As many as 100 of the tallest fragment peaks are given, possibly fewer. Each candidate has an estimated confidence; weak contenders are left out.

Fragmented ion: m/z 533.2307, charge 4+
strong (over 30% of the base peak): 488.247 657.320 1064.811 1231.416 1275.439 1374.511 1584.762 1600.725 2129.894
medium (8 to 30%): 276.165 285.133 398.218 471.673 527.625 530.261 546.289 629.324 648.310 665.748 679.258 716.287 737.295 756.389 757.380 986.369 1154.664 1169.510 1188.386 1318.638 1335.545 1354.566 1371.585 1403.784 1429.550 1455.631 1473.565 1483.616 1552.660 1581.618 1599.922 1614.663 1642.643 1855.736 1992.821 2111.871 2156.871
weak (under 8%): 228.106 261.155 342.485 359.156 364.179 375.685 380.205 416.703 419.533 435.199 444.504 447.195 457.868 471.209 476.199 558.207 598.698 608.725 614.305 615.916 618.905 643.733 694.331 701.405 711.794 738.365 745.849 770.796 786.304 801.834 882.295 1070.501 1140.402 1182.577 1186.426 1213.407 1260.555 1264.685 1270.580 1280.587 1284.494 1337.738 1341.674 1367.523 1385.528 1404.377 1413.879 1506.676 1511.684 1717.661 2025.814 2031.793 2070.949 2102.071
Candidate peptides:
1. HFIMQVVC(cam)EATQC(cam)PDTR, carrying a potassium ion in place of a proton (+37.956 Da) at an undetermined site: 90%
Organism: Homo sapiens
Measured neutral mass: 2128.894 Da
Fragment matches: [(276.17, "y2"), (285.13, "b2"), (380.21, "b3-H2O"), (398.22, "b3"), (488.25, "y4"), (558.21, "y9(2+)"), (629.32, "a5"), (657.32, "b5"), (679.26, "y11-NH3(2+)"), (737.30, "y12(2+)"), (738.37, "b6-H2O"), (756.39, "b6"), (1275.44, "y10"), (1354.57, "b11"), (1374.51, "y11"), (1473.57, "y12"), (1614.66, "a13"), (1642.64, "b13"), (1992.82, "y16"), (2129.89, "prec")]

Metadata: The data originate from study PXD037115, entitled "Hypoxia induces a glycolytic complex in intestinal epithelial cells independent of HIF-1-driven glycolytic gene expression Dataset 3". organism=Homo sapiens. The study asks how hypoxia promotes glycolysis beyond HIF-1-driven transcription of glycolytic enzymes. Rate-limiting glycolytic enzymes were immunoprecipitated from Caco-2 intestinal epithelial cells kept in normoxia or hypoxia (1% O2), and their interactomes were analysed by mass spectrometry. The sample: strain: Caco-2; material: cells. Digestion of the proteins employed trypsin. These spectra were measured on Q Exactive. Fragment peaks have been charge-reduced to 1+ wherever their charge could be determined.